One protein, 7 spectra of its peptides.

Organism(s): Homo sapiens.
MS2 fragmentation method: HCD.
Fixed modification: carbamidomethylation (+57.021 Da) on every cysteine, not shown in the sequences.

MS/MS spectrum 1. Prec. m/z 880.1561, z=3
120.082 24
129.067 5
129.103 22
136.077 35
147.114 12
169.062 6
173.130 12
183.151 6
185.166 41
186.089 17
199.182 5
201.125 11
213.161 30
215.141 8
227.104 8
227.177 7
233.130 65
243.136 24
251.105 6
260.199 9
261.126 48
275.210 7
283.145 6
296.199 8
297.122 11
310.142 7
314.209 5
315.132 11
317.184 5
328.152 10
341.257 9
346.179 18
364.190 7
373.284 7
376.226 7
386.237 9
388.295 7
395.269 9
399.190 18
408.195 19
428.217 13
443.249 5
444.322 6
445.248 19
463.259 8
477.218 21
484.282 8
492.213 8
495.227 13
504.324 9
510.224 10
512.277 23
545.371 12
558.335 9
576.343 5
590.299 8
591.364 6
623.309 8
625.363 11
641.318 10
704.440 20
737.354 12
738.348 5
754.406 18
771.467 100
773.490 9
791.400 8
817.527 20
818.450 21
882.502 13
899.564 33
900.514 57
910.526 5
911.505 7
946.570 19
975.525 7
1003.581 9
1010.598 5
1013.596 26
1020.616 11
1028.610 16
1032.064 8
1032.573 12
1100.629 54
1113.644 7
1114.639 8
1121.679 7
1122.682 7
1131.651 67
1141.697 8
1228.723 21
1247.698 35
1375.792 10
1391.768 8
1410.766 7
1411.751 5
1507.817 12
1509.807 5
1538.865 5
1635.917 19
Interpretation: KLVYSILEGQPYFSIEPETAIIK
Confidence in the match: confident
Runners-up: nothing close
Assignments: 120.08 (immonium F), 129.10 (y1-H2O), 136.08 (immonium Y), 147.11 (y1), 173.13 (internal SI-CO), 185.17 (internal LV-CO), 186.09 (internal GQ), 199.18 (internal IL-CO), 201.13 (internal SI), 213.16 (internal LV), 215.14 (internal LE-CO), 227.10 (internal EP), 227.18 (internal IL), 233.13 (internal PY-CO), 243.14 (internal LE), 251.11 (internal YS), 260.20 (y2), 261.13 (internal PY), 283.15 (internal GQP), 296.20 (internal SIL-H2O), 297.12 (internal EGQ-H2O), 310.14 (internal PET-H2O), 314.21 (internal SIL), 315.13 (internal EGQ), 328.15 (internal PET), 341.26 (b3), 346.18 (internal YSI-H2O), 364.19 (internal YSI), 373.28 (y3), 376.23 (internal LVY), 386.24 (y7++), 399.19 (internal PETA), 408.20 (internal PYF), 428.22 (internal LEGQ), 444.32 (y4), 463.26 (internal LVYS), 495.23 (internal PYFS), 504.32 (b4), 512.28 (internal PETAI), 545.37 (y5), 625.36 (internal PETAII), 704.44 (b6), 737.35 (internal PYFSIE), 754.41 (y13++), 771.47 (y7), 817.53 (b7), 818.45 (y14++), 882.50 (y8-H2O), 900.51 (y8), 946.57 (b8), 1013.60 (y9), 1100.63 (y10), 1113.64 (b10-H2O), 1114.64 (b10-H2O isotope), 1131.65 (b10), 1247.70 (y11), 1391.77 (b12), 1410.77 (y12), 1507.82 (y13)

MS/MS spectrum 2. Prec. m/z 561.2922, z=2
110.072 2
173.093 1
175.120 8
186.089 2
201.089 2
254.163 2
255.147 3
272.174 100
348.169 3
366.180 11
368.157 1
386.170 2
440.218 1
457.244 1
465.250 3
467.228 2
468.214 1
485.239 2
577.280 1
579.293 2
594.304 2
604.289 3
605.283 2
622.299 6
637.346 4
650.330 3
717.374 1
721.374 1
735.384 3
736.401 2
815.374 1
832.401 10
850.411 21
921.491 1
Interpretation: EAANVHIDPR
Confidence in the match: confident
Runners-up: nothing close
Assignments: 110.07 (immonium H), 173.09 (a2), 175.12 (y1), 186.09 (internal AN), 201.09 (b2), 254.16 (y2-H2O), 255.15 (y2-NH3), 272.17 (y2), 366.18 (internal HID), 368.16 (b4-H2O), 386.17 (b4), 457.24 (a5), 465.25 (internal VHID), 467.23 (b5-H2O), 468.21 (b5-NH3), 485.24 (b5), 594.30 (a6), 604.29 (b6-H2O), 622.30 (b6), 637.35 (y5), 717.37 (b7-H2O), 735.38 (b7), 832.40 (b8-H2O), 850.41 (b8), 921.49 (y8)

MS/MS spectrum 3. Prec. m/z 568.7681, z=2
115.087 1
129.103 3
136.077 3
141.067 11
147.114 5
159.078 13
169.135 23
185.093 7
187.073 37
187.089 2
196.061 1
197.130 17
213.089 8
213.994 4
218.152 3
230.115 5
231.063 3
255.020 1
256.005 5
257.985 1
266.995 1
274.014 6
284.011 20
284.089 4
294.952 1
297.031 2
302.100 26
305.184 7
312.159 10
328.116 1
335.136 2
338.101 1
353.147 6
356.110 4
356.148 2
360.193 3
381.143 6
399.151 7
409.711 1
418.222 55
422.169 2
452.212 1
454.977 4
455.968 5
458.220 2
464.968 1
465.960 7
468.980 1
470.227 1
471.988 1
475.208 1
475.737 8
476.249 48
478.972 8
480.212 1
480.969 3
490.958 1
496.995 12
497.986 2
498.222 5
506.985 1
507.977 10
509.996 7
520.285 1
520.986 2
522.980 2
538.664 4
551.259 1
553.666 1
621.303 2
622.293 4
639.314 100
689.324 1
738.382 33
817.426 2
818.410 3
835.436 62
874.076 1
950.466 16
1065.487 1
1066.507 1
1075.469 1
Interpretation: ADDPVYGNSAK
Confidence in the match: confident
Runners-up: nothing close
Assignments: 129.10 (y1-H2O), 136.08 (immonium Y), 147.11 (y1), 159.08 (a2), 169.14 (internal PV-CO), 185.09 (internal DP-CO), 187.07 (b2), 197.13 (internal PV), 213.09 (internal DP), 218.15 (y2), 230.12 (y5-NH3++), 231.06 (internal DD), 284.09 (b3-H2O), 302.10 (b3), 305.18 (y3), 312.16 (internal DPV), 328.12 (internal DDP), 335.14 (internal YGN), 360.19 (internal PVY), 381.14 (b4-H2O), 399.15 (b4), 409.71 (y8-NH3++), 418.22 (y8++), 422.17 (internal YGNS), 470.23 (a5), 475.74 (y9++), 476.25 (y5), 480.21 (b5-H2O), 498.22 (b5), 621.30 (y6-H2O), 622.29 (y6-NH3), 639.31 (y6), 738.38 (y7), 817.43 (y8-H2O), 818.41 (y8-NH3), 835.44 (y8), 950.47 (y9), 1065.49 (y10)

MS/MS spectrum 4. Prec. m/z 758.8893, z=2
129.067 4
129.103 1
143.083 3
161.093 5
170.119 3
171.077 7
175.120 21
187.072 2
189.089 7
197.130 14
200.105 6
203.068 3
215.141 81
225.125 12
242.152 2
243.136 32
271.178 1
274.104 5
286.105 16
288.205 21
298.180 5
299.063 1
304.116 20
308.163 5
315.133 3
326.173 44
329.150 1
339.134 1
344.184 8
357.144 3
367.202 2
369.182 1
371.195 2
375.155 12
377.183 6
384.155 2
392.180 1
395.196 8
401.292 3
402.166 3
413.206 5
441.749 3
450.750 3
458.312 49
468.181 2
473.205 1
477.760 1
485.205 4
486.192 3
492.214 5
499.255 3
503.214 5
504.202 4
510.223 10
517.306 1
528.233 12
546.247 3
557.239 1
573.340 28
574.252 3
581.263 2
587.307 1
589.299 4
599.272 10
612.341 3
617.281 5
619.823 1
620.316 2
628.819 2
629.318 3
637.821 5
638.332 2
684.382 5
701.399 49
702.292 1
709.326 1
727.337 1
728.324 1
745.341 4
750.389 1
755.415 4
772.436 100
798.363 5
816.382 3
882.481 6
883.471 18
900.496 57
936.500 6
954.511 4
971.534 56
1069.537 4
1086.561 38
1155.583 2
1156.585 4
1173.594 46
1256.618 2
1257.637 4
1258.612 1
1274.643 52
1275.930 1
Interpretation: EITSDAQAQDGIIR
Confidence in the match: confident
Runners-up: nothing close
Assignments: 161.09 (internal TS-CO), 171.08 (internal TS-H2O), 175.12 (y1), 187.07 (internal DA), 189.09 (internal TS), 200.11 (internal AQ), 203.07 (internal SD), 215.14 (a2), 225.13 (b2-H2O), 243.14 (b2), 271.18 (y2-NH3), 274.10 (internal SDA), 286.11 (internal TSD-H2O), 288.21 (y2), 304.12 (internal TSD), 315.13 (internal DAQ), 326.17 (b3-H2O), 344.18 (b3), 375.16 (internal TSDA), 401.29 (y3), 402.17 (internal SDAQ), 413.21 (b4-H2O), 441.75 (y8-H2O++), 450.75 (y8++), 458.31 (y4), 477.76 (y9-NH3++), 528.23 (b5-H2O), 546.25 (b5), 573.34 (y5), 599.27 (b6-H2O), 617.28 (b6), 628.82 (y12-H2O++), 629.32 (y12-H2O++ isotope), 637.82 (y12++), 701.40 (y6), 727.34 (b7-H2O), 745.34 (b7), 755.42 (y7-NH3), 772.44 (y7), 798.36 (b8-H2O), 816.38 (b8), 882.48 (y8-H2O), 883.47 (y8-NH3), 900.50 (y8), 954.51 (y9-NH3), 971.53 (y9), 1069.54 (y10-NH3), 1086.56 (y10), 1155.58 (y11-H2O), 1173.59 (y11), 1274.64 (y12)

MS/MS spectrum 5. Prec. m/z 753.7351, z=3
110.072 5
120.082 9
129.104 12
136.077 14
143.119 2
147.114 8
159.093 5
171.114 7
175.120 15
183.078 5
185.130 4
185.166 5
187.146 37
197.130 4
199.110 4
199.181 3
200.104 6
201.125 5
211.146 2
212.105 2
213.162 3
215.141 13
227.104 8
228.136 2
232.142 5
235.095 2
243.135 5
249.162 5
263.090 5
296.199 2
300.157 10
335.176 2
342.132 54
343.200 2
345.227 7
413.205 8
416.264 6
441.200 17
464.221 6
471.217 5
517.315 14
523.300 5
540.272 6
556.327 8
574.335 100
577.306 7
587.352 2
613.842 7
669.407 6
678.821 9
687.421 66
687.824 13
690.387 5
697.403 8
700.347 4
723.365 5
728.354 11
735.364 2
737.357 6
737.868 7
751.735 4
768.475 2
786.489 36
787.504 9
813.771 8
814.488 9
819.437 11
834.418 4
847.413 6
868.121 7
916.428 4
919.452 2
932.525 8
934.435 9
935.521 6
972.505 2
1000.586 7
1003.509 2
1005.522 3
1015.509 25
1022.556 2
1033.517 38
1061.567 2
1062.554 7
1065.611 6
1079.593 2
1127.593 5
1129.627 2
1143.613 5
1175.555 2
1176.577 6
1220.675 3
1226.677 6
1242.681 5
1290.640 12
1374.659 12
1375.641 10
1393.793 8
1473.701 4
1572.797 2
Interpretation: AQSLYHFSVPEDVVLGTAIGR
Confidence in the match: confident
Runners-up: nothing close
Assignments: 110.07 (immonium H), 120.08 (immonium F), 136.08 (immonium Y), 143.12 (internal LG-CO), 171.11 (internal LG), 175.12 (y1), 183.08 (b2-NH3), 185.13 (internal AI), 185.17 (internal VL-CO), 197.13 (internal VP), 199.11 (internal PE-CO), 200.10 (b2), 201.13 (internal SL), 213.16 (internal VL), 227.10 (internal PE), 232.14 (y2), 342.13 (internal PED), 343.20 (internal LGTA), 345.23 (y3), 413.21 (internal SVPE), 416.26 (y4), 441.20 (internal VPED), 517.32 (y5), 540.27 (internal PEDVV), 556.33 (y6-H2O), 574.34 (y6), 613.84 (y12++), 669.41 (y7-H2O), 678.82 (b12-H2O++), 687.42 (y7), 687.82 (b12++), 700.35 (b6), 728.35 (b13-H2O++), 737.36 (b13++), 768.48 (y8-H2O), 786.49 (y8), 847.41 (b7), 916.43 (b8-H2O), 1000.59 (y10), 1005.52 (b19-H2O++), 1015.51 (b9-H2O), 1033.52 (b9), 1129.63 (y11), 1226.68 (y12), 1473.70 (b13), 1572.80 (b14)

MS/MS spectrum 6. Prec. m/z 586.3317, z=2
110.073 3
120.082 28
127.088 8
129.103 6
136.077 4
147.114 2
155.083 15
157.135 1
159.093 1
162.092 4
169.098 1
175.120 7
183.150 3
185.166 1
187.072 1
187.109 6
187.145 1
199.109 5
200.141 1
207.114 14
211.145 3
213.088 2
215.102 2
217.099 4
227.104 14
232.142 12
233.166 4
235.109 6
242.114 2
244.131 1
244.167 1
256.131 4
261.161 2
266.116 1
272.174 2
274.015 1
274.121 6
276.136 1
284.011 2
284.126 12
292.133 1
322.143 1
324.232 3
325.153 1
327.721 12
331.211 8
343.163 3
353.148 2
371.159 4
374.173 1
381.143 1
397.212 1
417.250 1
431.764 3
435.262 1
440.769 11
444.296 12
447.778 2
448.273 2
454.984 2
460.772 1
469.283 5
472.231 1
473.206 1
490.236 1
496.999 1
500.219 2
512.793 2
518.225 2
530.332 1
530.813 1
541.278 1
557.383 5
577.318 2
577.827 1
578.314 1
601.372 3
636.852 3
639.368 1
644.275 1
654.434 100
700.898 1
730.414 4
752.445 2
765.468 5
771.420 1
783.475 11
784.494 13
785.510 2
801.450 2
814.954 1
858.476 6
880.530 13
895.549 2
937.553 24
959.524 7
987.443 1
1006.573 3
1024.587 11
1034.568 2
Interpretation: FSGPEPILVGR
Confidence in the match: confident
Runners-up: nothing close
Assignments: 120.08 (immonium F), 127.09 (internal GP-CO), 155.08 (internal GP), 175.12 (y1), 183.15 (internal PI-CO), 199.11 (internal PE-CO), 207.11 (a2), 211.15 (internal PI), 217.10 (b2-H2O), 227.10 (internal PE), 232.14 (y2), 235.11 (b2), 242.11 (internal SGP), 266.12 (internal GPE-H2O), 274.12 (b3-H2O), 284.13 (internal GPE), 292.13 (b3), 324.23 (internal PIL), 327.72 (y6++), 331.21 (y3), 371.16 (internal SGPE), 431.76 (y8-H2O++), 440.77 (y8++), 444.30 (y4), 469.28 (y9++), 490.24 (a5), 500.22 (b5-H2O), 512.79 (y10++), 518.23 (b5), 557.38 (y5), 654.43 (y6), 765.47 (y7-H2O), 783.48 (y7), 880.53 (y8), 937.55 (y9), 1006.57 (y10-H2O), 1024.59 (y10)

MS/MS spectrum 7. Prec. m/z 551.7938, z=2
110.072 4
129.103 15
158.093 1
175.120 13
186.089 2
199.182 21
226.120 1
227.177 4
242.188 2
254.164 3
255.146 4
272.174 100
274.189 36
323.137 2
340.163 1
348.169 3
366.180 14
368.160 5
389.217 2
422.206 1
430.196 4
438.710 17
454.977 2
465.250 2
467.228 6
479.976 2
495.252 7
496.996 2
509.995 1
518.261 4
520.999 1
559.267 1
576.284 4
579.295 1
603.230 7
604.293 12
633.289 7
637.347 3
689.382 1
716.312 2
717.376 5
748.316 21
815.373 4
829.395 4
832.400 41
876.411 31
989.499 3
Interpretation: IIKDDEDVR
Confidence in the match: confident
Runners-up: nothing close
Assignments: 158.09 (y1-NH3), 175.12 (y1), 199.18 (a2), 227.18 (b2), 242.19 (internal IK), 274.19 (y2), 389.22 (y3), 430.20 (y7-NH3++), 438.71 (y7++), 495.25 (y8++), 518.26 (y4), 633.29 (y5), 748.32 (y6), 829.40 (b7), 876.41 (y7), 989.50 (y8)

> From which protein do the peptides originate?
Cadherin-8 (CDH8, P55286).

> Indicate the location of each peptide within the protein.
FSGPEPILVGR (74-84), ADDPVYGNSAK (194-204), KLVYSILEGQPYFSIEPETAIIK (204-226), AQSLYHFSVPEDVVLGTAIGR (277-297), EITSDAQAQDGIIR (325-338), EAANVHIDPR (356-365), IIKDDEDVR (653-661).

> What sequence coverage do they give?
98 of 799 residues (12%).